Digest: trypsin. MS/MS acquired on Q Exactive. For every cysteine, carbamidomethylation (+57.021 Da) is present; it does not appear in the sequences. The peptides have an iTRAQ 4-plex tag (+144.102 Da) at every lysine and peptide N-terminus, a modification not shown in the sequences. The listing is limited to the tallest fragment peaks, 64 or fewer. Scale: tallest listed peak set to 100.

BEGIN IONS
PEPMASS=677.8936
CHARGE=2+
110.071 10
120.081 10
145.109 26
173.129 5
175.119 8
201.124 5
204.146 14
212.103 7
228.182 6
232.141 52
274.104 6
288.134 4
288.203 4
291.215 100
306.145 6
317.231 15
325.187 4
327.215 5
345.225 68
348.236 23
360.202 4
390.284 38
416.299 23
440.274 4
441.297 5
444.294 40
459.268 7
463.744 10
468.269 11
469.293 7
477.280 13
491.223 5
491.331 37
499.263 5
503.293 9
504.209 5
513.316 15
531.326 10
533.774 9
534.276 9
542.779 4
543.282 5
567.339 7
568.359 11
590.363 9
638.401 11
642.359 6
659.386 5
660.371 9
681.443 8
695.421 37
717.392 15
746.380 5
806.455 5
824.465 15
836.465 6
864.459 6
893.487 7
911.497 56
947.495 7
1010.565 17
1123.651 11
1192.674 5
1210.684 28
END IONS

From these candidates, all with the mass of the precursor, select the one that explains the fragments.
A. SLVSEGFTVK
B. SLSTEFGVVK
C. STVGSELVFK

The answer is A, SLVSEGFTVK.

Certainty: 99%
Labelled peaks: {"120.081": "F immonium", "145.109": "tag ion", "173.129": "TV-28 internal", "201.124": "TV internal", "204.146": "a1", "232.141": "b1", "274.104": "SEG internal", "288.134": "GFT-18 internal", "291.215": "y1", "306.145": "GFT internal", "317.231": "a2", "327.215": "b2-18", "345.225": "b2", "390.284": "y2", "416.299": "a3", "444.294": "b3", "491.331": "y3", "513.316": "b4-18", "531.326": "b4", "638.401": "y4", "642.359": "b5-18", "660.371": "b5", "695.421": "y5", "717.392": "b6", "806.455": "y6-18", "824.465": "y6", "836.465": "a7", "864.459": "b7", "893.487": "y7-18", "911.497": "y7", "947.495": "b8-18", "1010.565": "y8", "1123.651": "y9"}